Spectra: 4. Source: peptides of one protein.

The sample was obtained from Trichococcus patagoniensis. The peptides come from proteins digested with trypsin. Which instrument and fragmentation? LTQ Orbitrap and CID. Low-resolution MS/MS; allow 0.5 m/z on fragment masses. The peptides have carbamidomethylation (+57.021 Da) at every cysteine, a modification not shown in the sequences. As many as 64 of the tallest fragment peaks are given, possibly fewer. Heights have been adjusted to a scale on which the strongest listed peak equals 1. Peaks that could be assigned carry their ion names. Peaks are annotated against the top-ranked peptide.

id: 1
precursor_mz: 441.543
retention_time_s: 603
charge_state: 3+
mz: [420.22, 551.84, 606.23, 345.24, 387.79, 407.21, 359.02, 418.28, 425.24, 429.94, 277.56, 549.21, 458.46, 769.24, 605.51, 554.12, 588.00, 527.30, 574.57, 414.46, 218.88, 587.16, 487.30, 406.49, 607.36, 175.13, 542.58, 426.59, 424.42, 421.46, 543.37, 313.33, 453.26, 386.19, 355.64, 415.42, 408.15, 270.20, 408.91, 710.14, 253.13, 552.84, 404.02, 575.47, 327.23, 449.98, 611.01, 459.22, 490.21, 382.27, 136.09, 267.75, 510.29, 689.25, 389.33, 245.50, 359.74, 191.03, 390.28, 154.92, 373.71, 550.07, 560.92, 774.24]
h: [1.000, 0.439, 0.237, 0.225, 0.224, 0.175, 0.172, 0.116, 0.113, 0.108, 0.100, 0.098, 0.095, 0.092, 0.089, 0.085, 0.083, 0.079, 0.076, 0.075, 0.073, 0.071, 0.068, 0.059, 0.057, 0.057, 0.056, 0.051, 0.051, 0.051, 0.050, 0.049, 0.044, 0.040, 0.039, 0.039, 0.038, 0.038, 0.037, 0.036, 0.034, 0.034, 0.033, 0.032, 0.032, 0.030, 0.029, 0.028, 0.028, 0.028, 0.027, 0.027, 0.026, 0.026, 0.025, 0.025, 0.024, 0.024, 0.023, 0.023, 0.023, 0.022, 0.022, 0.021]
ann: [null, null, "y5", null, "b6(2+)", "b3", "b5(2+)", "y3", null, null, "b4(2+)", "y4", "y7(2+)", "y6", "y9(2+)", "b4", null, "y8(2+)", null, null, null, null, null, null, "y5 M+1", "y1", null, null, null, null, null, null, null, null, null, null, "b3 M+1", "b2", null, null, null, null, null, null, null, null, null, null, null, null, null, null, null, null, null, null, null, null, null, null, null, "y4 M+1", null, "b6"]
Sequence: LRHM(+15.99)YGMNER
Estimated probability: 99%

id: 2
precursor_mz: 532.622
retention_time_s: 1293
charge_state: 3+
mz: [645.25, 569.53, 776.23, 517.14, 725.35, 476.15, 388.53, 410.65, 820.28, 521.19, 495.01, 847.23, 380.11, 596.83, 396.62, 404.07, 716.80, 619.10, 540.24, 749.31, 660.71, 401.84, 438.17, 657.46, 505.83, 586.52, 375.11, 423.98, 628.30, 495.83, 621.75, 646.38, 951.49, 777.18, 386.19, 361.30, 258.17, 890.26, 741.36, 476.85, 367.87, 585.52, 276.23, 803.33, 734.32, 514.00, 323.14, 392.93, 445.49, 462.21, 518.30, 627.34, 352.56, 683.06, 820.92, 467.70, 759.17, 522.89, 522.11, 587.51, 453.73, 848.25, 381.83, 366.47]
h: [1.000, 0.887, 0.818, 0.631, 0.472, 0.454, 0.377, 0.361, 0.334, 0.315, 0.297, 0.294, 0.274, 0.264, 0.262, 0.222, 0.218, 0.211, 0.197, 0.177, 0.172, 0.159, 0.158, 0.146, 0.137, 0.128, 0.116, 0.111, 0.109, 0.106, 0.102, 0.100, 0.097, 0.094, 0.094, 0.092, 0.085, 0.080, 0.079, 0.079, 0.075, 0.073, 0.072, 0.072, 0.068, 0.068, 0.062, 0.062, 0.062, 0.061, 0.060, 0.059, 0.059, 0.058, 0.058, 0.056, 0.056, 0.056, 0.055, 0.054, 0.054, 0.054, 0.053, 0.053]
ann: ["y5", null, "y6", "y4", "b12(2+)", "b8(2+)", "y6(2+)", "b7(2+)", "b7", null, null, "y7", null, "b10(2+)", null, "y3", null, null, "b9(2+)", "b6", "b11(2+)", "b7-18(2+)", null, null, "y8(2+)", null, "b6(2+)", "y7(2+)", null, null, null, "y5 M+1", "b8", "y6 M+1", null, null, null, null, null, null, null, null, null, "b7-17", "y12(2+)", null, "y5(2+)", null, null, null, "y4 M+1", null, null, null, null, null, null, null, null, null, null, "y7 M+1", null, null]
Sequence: KKLSEYAMQLQEK
Estimated probability: 99%

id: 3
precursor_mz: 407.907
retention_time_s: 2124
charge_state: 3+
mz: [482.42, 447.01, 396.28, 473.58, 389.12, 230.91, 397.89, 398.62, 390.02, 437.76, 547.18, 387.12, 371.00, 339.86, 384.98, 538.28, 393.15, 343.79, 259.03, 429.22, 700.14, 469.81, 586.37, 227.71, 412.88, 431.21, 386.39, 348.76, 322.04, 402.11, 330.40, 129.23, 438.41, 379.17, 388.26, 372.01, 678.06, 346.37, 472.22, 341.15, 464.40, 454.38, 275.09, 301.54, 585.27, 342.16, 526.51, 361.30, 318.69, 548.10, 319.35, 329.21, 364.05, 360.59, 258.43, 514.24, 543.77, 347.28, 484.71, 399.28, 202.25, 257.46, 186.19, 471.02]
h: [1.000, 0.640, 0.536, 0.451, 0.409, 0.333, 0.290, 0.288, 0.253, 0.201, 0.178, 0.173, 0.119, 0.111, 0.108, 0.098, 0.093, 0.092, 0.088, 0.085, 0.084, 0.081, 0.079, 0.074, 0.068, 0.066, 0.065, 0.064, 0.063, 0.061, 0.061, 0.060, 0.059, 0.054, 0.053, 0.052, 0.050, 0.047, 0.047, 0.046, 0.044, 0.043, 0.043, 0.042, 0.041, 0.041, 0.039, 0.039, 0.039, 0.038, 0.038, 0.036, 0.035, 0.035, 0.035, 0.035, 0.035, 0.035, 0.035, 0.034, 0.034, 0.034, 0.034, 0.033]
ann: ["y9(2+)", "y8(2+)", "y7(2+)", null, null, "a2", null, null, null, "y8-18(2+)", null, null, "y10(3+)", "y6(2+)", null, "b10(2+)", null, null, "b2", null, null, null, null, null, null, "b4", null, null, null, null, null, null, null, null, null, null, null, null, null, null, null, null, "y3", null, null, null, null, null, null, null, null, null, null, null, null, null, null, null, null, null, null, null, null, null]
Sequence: (-17.03)-QFATLFKKAGK
Estimated probability: 99%

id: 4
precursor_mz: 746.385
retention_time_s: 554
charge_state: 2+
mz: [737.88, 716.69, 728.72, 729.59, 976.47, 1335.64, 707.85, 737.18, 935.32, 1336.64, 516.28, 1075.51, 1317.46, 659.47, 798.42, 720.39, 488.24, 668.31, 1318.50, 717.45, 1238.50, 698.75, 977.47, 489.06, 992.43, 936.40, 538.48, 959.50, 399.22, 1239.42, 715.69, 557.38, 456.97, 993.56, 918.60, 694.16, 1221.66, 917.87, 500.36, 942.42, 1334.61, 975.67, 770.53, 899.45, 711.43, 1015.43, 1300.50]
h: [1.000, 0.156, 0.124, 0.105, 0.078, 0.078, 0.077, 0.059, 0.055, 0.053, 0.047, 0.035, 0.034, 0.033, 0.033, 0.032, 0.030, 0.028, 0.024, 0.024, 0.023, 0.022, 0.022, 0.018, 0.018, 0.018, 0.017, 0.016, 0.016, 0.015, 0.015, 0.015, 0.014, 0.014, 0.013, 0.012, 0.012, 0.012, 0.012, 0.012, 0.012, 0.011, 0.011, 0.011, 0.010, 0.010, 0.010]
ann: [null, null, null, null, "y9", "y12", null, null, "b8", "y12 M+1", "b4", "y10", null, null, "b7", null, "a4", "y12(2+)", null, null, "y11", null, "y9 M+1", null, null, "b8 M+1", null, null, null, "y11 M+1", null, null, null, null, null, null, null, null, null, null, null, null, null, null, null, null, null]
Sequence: RPYVPGQHGPNNR
Estimated probability: 99%

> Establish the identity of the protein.
Small ribosomal subunit protein uS4 (rpsD, A0A2T5IR70).

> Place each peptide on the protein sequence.
RPYVPGQHGPNNR (29-41), KKLSEYAMQLQEK (42-54), LRHMYGMNER (57-66), QFATLFKKAGK (67-77).

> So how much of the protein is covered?
A total of 47 of 203 residues (23%).